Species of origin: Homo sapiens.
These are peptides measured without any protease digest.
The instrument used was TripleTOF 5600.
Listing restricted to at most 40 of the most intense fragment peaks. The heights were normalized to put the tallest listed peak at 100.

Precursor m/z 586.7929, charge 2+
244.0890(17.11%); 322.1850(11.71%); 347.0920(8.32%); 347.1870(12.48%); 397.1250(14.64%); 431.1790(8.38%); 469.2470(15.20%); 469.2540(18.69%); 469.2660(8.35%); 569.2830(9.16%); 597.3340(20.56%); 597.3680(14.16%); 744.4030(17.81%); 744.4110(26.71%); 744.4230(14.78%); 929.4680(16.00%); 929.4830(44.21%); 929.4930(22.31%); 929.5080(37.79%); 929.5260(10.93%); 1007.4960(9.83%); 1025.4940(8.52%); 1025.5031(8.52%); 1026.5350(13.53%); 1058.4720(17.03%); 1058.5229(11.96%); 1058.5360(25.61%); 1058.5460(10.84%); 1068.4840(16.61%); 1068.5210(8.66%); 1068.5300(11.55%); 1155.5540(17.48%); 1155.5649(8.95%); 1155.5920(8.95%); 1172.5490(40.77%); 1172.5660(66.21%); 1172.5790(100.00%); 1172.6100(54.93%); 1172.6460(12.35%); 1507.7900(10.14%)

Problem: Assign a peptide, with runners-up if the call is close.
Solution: NEGQFKFRF
Match confidence: 99%

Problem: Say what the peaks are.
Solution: 1172.5790 (prec) | 929.4930 (y7) | 597.3340 (y4) | 469.2540 (y3) | 244.0890 (b2) | 744.4230 (y5) | 322.1850 (y2) | 1058.5460 (y8) | 1007.4960 (b8)

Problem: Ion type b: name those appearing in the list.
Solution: b2 and b8.

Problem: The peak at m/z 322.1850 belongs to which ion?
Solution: Ion: y2. m/z: 322.1850. Corresponds to the last 2 residues (RF), charge 1+.